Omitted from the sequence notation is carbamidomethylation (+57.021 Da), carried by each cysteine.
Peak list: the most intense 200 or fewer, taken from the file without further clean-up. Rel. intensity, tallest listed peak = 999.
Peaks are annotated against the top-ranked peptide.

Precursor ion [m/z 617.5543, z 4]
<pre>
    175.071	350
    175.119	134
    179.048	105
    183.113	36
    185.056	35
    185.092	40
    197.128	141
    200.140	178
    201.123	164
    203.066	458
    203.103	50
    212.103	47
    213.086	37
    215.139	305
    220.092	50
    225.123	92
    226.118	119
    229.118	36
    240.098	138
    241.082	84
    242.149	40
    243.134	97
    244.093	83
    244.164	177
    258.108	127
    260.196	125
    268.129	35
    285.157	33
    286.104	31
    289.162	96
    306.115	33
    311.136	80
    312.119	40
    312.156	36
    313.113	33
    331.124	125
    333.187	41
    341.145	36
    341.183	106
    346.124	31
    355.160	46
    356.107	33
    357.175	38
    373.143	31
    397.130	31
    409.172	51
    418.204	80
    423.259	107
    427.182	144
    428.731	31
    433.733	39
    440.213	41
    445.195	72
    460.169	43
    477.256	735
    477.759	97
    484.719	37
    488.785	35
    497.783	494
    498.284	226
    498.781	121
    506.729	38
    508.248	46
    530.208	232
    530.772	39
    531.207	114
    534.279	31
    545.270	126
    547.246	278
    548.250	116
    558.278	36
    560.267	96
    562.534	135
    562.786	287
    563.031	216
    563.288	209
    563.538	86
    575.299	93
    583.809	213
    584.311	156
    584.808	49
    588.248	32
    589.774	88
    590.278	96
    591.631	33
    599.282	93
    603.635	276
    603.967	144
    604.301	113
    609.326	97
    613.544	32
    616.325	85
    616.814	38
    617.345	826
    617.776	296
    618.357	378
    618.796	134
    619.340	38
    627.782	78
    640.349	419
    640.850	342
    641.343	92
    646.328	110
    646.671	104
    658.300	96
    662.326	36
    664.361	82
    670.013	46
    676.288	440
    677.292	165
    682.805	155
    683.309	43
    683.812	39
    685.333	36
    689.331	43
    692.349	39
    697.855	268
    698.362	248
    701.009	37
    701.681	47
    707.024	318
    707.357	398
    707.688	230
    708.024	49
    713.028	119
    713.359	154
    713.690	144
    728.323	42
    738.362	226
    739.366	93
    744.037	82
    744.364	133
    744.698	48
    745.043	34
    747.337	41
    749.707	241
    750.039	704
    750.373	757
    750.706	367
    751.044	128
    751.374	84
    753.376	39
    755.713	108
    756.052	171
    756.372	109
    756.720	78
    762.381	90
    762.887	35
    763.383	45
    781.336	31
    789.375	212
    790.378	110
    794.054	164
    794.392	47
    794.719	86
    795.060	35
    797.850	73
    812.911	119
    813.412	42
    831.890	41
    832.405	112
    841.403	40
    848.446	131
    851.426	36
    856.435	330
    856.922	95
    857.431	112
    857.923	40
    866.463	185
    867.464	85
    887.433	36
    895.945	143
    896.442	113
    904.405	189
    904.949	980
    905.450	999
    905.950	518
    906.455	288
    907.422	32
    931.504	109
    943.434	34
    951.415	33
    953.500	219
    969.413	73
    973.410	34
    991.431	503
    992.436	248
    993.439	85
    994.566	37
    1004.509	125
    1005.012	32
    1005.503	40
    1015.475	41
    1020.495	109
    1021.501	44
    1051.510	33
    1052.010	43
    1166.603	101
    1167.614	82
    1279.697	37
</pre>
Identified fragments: 260.196 is y2 | 423.259 is y3 | 609.326 is y5 | 738.362 is y6 | 866.463 is y7 | 433.733 is y7(2+) | 994.566 is y8 | 497.783 is y8(2+) | 1166.603 is y10 | 583.809 is y10(2+) | 1279.697 is y11 | 640.349 is y11(2+) | 697.855 is y12(2+) | 762.381 is y13(2+) | 812.911 is y14(2+) | 856.435 is y15(2+) | 904.949 is y16(2+) | 603.635 is y16(3+) | 646.328 is y17(3+) | 1004.509 is y18(2+) | 670.013 is y18(3+) | 713.028 is y19(3+) | 755.713 is y20(3+) | 794.054 is y21(3+) | 203.066 is b2 | 331.124 is b3 | 460.169 is b4 | 848.446 is y7-H2O | 575.299 is y10-NH3(2+) | 753.376 is y13-H2O(2+) | 895.945 is y16-H2O(2+) | 185.056 is b2-H2O | 313.113 is b3-H2O | 728.323 is b14-H2O(2+) | 175.071 is a2 | 346.124 is int TED | 530.208 is int PSTED | 498.284 is y8(2+) iso1 | 498.781 is y8(2+) iso2 | 531.207 is int PSTED iso1 | 584.311 is y10(2+) iso1 | 584.808 is y10(2+) iso2 | 603.967 is y16(3+) iso1 | 604.301 is y16(3+) iso2 | 640.850 is y11(2+) iso1 | 698.362 is y12(2+) iso1 | 713.359 is y19(3+) iso1 | 713.690 is y19(3+) iso2 | 739.366 is y6 iso1 | 756.052 is y20(3+) iso1 | 762.887 is y13(2+) iso1 | 763.383 is y13(2+) iso2 | 794.392 is y21(3+) iso1 | 813.412 is y14(2+) iso1 | 867.464 is y7 iso1 | 896.442 is y16-H2O(2+) iso1 | 905.450 is y16(2+) iso1 | 905.950 is y16(2+) iso2 | 906.455 is y16(2+) iso3 | 1005.012 is y18(2+) iso1 | 1167.614 is y10 iso1
Candidate: SDQEAKPSTEDLGDKKEGEYIK, probability 99%
Modifications: none
Formula: C104H167N27O42
Precursor mass error: +4.8 ppm
Matched intensity: 40%
Species: Homo sapiens
Stretches of unproven order: G13-D14, G18-E19, I21-K22

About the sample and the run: This sample is of Homo sapiens origin. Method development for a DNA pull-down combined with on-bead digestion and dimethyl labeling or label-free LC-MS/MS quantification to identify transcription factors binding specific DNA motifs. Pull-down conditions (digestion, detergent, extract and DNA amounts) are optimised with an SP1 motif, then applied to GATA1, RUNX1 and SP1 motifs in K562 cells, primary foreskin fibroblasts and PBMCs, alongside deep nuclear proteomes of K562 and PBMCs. The sample: material: peripheral blood mononuclear cell nuclear extract; treatment: none (nuclear proteome); extract: nuclear extract, FASP digest; method: label-free, UPS2 spike-in. The peptides result from digestion with trypsin. Fragmentation was done with HCD.